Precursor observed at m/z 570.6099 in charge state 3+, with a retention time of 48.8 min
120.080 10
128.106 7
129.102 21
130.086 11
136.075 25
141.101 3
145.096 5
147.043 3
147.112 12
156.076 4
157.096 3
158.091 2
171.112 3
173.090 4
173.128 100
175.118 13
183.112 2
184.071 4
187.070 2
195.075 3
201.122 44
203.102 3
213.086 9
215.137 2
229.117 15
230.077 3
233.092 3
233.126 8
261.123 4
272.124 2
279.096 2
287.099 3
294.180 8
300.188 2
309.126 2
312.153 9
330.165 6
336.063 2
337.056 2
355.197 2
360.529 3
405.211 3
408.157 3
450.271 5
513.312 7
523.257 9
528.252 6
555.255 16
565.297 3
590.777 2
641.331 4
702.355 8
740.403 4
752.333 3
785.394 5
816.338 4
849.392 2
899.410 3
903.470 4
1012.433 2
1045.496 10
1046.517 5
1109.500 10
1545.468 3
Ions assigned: y1 +K 147.112 | y2 +F 294.180 | y4 +GV 450.271 | y5 +D 565.297 | y6 +H 702.355 | y7 +M[Oxidation] 849.392 | y9 +PY 1109.500 | y9²⁺ 555.255 | y10²⁺ +A 590.777 | b2 +SI 201.122 | b3 +V 300.188 | y1-H2O 129.102 | y1-NH3 130.086 | y7-CH4SO 785.394 | y9-CH4SO²⁺ 523.257 | b2-H2O 183.112 | a2 173.128 | internal TA-CO 145.096 | internal GV 157.096 | internal TA 173.090 | internal VE 229.117 | internal PY-CO 233.126 | internal PY 261.123 | internal DGV 272.124 | internal VET-H2O 312.153 | internal VET 330.165 | internal PYM[Oxidation] 408.157 | imm. F 120.080 | imm. Y 136.075
Hits: {"SIVETAPYM[Oxidation]HDGVFK": "99%"}
Chemical formula: C77H116N18O24S
Mass error: -3.0 ppm
Share of listed intensity explained: 72%
Backbone bonds with an ion: 10 of 14
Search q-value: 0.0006
Organism: Nitrospira moscoviensis
Precursor neutral mass: 1708.808 Da
Order not fixed by the main ion series: S1-I2, E4-T5, P7-Y8, G12-V13

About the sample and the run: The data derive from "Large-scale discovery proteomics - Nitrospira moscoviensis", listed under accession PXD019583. The sample derives from Nitrospira moscoviensis. The sample: run type: fraction series; strain: M-1; genome: NZ_CP011801.1; material: cells; medium: NOB mineral salts medium with nitrite; setting: membrane bioreactor, steady state; extract: soluble protein fraction, high pH reversed-phase fractionated; fraction: high pH fraction 3. Digestion of the proteins employed trypsin. Instrument = Q Exactive.